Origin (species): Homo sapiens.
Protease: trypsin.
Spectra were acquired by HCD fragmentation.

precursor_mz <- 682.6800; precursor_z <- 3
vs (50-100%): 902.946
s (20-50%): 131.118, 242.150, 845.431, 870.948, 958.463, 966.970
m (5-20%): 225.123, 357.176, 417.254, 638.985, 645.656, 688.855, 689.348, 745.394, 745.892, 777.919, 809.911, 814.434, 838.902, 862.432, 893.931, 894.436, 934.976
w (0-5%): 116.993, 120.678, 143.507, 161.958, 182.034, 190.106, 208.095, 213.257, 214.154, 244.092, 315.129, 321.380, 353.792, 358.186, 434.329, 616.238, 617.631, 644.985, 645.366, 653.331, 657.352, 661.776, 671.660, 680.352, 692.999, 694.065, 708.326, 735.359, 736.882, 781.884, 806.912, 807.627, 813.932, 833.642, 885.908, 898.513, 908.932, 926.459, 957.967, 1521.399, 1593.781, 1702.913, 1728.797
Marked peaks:
417.254 y3
645.366 y5
653.331 y10++
688.855 y11++
745.394 y12++
809.911 y13++
845.431 y14++
902.946 y15++
966.970 y16++
644.985 y16+++
242.150 b2
357.176 b3
736.882 y12-NH3++
777.919 y13-CH4SO++
870.948 y15-CH4SO++
893.931 y15-H2O++
894.436 y15-NH3++
934.976 y16-CH4SO++
957.967 y16-H2O++
958.463 y16-NH3++
225.123 b2-NH3
214.154 a2
244.092 internal-QD
315.129 internal-QDA
745.892 y12++ iso1
ID: LQDAEIARLM(ox)EDLDRNK
Certainty: 99%
Modified residues: oxidation on M10
Mass error: -1.5 ppm
Share of listed intensity explained: 68%
Taxon: Homo sapiens
Measured neutral mass: 2045.018 Da